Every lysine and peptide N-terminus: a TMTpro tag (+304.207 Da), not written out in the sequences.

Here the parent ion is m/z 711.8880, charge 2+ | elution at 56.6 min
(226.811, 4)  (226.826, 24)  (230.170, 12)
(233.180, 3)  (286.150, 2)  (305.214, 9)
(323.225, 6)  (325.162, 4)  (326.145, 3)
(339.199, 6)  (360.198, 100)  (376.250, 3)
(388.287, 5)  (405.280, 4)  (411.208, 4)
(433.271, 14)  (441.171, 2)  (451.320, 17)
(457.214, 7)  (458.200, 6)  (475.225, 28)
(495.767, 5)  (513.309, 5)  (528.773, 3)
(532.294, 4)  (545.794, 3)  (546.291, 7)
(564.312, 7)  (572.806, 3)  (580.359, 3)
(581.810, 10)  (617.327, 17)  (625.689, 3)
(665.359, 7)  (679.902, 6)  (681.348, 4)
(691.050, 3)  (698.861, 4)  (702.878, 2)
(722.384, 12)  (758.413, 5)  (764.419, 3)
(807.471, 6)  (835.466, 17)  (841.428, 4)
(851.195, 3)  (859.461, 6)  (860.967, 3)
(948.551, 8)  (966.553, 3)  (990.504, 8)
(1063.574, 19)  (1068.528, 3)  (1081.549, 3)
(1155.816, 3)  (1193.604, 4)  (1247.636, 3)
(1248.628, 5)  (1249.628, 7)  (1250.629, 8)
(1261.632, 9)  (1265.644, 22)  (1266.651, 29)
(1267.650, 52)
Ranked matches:
1. QMTGLLN(deam)GQR [99%]
Elemental formula: C53[13C]7H104N16[15N]2O19S
Matched intensity: 44%
Bond coverage: 7 of 9
Observed mass: 1421.761 Da
Annotation:
| m/z | ion |
|---|---|
| 286.150 | y(2)-17 |
| 305.214 | whole tag |
| 360.198 | y(3) |
| 405.280 | a(1) |
| 433.271 | b(1) |
| 457.214 | y(4)-18 |
| 458.200 | y(4)-17 |
| 475.225 | y(4) |
| 564.312 | b(2) |
| 665.359 | b(3) |
| 702.878 | parent-18^2 |
| 722.384 | b(4) |
| 758.413 | y(7) |
| 807.471 | a(5) |
| 835.466 | b(5) |
| 859.461 | y(8) |
| 948.551 | b(6) |
| 990.504 | y(9) |
| 1063.574 | b(7) |

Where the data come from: The peptides result from digestion with trypsin. Data were collected on Orbitrap Fusion Lumos.